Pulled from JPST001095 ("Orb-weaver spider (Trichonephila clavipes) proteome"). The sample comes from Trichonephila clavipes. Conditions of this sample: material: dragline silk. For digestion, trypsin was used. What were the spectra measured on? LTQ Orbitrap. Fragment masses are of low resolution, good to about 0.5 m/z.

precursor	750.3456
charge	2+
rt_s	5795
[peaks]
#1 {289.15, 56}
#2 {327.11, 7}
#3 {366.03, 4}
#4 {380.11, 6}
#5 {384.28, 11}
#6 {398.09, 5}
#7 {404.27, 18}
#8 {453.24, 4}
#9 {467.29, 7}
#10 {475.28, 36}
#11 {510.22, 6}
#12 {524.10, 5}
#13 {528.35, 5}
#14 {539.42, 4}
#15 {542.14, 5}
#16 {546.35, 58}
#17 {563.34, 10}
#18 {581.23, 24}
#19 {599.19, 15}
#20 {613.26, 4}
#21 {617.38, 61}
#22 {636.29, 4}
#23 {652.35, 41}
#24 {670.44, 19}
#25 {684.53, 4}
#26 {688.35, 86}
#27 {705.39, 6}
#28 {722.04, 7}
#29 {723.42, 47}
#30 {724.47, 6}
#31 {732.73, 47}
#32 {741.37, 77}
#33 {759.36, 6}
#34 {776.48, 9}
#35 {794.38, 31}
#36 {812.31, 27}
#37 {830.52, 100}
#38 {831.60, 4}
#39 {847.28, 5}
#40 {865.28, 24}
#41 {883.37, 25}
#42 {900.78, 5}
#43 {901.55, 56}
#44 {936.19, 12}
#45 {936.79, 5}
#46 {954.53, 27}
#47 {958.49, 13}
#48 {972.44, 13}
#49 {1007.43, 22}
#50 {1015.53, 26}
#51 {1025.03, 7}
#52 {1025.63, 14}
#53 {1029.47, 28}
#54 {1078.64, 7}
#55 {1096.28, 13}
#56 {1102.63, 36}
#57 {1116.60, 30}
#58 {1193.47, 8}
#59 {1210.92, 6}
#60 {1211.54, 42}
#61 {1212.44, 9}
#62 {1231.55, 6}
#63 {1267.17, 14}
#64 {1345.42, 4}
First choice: GPGGDSGAAAAAAAADGGR
Certainty: 0.80
Other contenders: GPGGESGGAAAAAAADGGR (0.20)
The evidence is split between these peptides.
Observed mass: 1498.677 Da
Interpreted peaks, taking the likeliest candidate:
* 830.52 = y10
* 688.35 = y8
* 617.38 = y7
* 546.35 = y6
* 289.15 = y3
* 901.55 = y11
* 723.42 = b10-H2O
* 1211.54 = b16
* 652.35 = b9-H2O
* 475.28 = y5
* 794.38 = b11-H2O
* 1116.60 = y14
* 1029.47 = y13
* 812.31 = b11
* 954.53 = b13
* 883.37 = b12
* 581.23 = b8-H2O
* 1007.43 = b14-H2O
* 670.44 = b9 or y8-H2O
* 404.27 = y4
* 599.19 = b8
* 1025.63 = b14
* 972.44 = y12
* 384.28 = b5
* 1212.44 = b16 13C
* 1193.47 = b16-H2O
* 722.04 = y18(2+)
* 1078.64 = b15-H2O
* 1231.55 = y15
* 759.36 = y9
* 510.22 = b7-H2O
* 724.47 = b10-H2O 13C
* 453.24 = b6-H2O
* 831.60 = y10 13C